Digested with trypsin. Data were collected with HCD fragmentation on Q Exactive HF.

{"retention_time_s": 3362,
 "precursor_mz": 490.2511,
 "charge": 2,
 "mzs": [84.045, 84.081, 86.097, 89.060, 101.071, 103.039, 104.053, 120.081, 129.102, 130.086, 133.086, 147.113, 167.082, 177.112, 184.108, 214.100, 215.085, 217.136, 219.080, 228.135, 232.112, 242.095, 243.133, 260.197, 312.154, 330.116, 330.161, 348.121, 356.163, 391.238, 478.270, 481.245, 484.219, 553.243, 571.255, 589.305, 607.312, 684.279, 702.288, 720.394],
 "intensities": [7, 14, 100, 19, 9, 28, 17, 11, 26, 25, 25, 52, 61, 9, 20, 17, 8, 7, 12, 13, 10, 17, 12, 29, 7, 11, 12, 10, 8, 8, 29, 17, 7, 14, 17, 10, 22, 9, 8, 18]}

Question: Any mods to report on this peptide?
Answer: No, there is none to report.

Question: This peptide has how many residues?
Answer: A total of 8 residues.

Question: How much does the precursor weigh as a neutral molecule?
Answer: Taking the proton mass 1.00728 off the m/z and then multiplying by 2 gives 978.488 Da.

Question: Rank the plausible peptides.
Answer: QMLESMIK
Confidence: 99%

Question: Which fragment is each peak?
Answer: E-H2O immonium (84.045), K-NH3 immonium (84.081), L/I immonium (86.097), a1 (101.071), M immonium (104.053), y1-H2O (129.102), y1-NH3 (130.086), y1 (147.113), internal-SM (219.080), a2 (232.112), b2-H2O (242.095), internal-LE (243.133), y2 (260.197), internal-ESM (348.121), b3-NH3 (356.163), y3 (391.238), y4 (478.270), precursor-H2O++ (481.245), b4-H2O (484.219), b5-H2O (571.255), y5-H2O (589.305), y5 (607.312), y6 (720.394)